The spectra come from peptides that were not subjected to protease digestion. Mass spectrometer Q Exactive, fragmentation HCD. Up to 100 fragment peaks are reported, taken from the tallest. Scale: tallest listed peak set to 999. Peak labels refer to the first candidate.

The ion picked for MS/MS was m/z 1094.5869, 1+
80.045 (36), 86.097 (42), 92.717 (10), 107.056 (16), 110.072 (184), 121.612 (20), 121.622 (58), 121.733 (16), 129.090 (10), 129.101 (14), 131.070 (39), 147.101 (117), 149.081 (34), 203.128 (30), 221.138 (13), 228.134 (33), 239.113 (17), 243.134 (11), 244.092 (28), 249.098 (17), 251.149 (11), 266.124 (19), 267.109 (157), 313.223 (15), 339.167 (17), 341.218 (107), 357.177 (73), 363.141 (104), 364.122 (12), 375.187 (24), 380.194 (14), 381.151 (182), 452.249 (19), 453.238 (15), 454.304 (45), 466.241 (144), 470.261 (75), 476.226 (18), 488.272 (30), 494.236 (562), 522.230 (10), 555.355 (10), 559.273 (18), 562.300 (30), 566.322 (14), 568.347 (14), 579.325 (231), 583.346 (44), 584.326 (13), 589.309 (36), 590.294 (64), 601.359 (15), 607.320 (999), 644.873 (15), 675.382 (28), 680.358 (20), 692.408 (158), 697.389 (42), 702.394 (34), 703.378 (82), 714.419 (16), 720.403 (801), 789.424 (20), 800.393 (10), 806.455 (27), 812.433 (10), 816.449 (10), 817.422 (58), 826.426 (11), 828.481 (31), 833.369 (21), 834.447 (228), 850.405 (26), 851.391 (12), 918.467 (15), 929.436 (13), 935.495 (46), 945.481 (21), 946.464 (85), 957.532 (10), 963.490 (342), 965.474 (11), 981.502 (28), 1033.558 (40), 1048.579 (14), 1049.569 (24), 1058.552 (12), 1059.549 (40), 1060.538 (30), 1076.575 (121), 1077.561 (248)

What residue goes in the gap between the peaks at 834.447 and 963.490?
It works out to 129.043, which fits glutamate (E) (residue mass 129.043).

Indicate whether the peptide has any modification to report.
No modification to report.

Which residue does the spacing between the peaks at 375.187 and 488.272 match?
Delta = 113.085; match: leucine or isoleucine (L/I) (residue mass 113.084).

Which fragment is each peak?
375.187 is y3; 488.272 is y4; 601.359 is y5; 828.481 is y7; 957.532 is y8; 267.109 is b2; 381.151 is b3; 494.236 is b4; 607.320 is b5; 720.403 is b6; 834.447 is b7; 963.490 is b8; 243.134 is y2-H2O; 357.177 is y3-H2O; 470.261 is y4-H2O; 583.346 is y5-H2O; 584.326 is y5-NH3; 476.226 is b4-H2O; 589.309 is b5-H2O; 590.294 is b5-NH3; 702.394 is b6-H2O; 703.378 is b6-NH3; 817.422 is b7-NH3; 945.481 is b8-H2O; 946.464 is b8-NH3; 239.113 is a2; 466.241 is a4; 579.325 is a5; 692.408 is a6; 806.455 is a7; 935.495 is a8; 1076.575 is p-H2O; 1077.561 is p-NH3; 228.134 is internal-NL; 244.092 is internal-EN; 341.218 is internal-NLL; 454.304 is internal-NLLI; 86.097 is immonium L/I; 110.072 is immonium H

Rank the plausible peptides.
1) HENLLINEL [almost certain, 99%]